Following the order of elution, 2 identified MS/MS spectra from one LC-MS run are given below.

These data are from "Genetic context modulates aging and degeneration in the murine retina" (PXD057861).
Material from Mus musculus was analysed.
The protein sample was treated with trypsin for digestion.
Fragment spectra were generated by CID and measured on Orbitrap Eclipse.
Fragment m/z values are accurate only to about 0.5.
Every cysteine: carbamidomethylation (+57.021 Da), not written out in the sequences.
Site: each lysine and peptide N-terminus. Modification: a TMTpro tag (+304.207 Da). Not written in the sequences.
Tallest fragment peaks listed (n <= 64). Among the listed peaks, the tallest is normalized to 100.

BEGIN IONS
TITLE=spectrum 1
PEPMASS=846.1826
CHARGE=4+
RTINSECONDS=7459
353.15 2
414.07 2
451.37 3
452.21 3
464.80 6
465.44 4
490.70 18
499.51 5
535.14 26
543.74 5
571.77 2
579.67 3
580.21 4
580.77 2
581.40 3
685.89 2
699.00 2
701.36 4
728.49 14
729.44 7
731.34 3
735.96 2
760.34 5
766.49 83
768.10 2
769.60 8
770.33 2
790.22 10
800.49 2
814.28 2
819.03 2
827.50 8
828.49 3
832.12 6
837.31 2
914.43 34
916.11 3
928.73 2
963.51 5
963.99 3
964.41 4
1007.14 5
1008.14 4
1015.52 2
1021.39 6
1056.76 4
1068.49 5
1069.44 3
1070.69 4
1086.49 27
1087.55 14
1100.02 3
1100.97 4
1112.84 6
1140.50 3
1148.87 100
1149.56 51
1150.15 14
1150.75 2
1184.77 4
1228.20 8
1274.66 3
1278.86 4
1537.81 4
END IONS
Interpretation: EFFVTSAPWSVIDQQAIHPELN[Deamidated]GATYR (firm, 98%)
Precursor mass error: +0.3 ppm | Taxon: Mus musculus | Order not shown by the fragments: E1-F3, I12-Q14, Q15-H18, P19-R27
Peak labels: 728.49 [b3] | 729.44 [b3 M+1] | 735.96 [y13^2] | 766.49 [y20^3] | 769.60 [b11-H2O^2] | 827.50 [b4] | 828.49 [b4 M+1] | 914.43 [y16^2] | 928.73 [b5] | 963.51 [y17^2] | 1007.14 [y18^2] | 1015.52 [b6] | 1021.39 [y9] | 1068.49 [b7-H2O] | 1069.44 [b7-H2O M+1] | 1086.49 [b7] | 1087.55 [b7 M+1] | 1100.02 [y19^2] | 1140.50 [y10-H2O] | 1148.87 [y20^2] | 1537.81 [b11-H2O]

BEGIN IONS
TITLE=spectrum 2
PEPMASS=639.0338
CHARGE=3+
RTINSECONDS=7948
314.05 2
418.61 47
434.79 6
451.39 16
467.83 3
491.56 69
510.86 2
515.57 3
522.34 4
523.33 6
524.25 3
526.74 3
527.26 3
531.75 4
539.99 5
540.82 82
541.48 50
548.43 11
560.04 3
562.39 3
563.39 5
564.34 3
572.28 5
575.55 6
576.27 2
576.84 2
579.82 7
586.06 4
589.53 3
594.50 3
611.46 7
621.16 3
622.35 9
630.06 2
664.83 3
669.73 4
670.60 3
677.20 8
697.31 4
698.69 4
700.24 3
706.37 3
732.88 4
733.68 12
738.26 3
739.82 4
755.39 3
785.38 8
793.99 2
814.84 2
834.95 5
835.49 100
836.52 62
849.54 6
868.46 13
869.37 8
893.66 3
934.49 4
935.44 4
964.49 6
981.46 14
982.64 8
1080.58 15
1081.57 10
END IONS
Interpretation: FSITDLVPYSVTLR (good, 90%)
Precursor mass error: +0.5 ppm | Taxon: Mus musculus | Order not shown by the fragments: F1-D5, P8-R14
Peak labels: 418.61 [y7^2] | 467.83 [y8^2] | 491.56 [b6^2] | 540.82 [b7^2] | 835.49 [y7] | 836.52 [y7 M+1] | 868.46 [b5] | 869.37 [b5 M+1] | 934.49 [y8] | 981.46 [b6] | 982.64 [b6 M+1] | 1080.58 [b7] | 1081.57 [b7 M+1]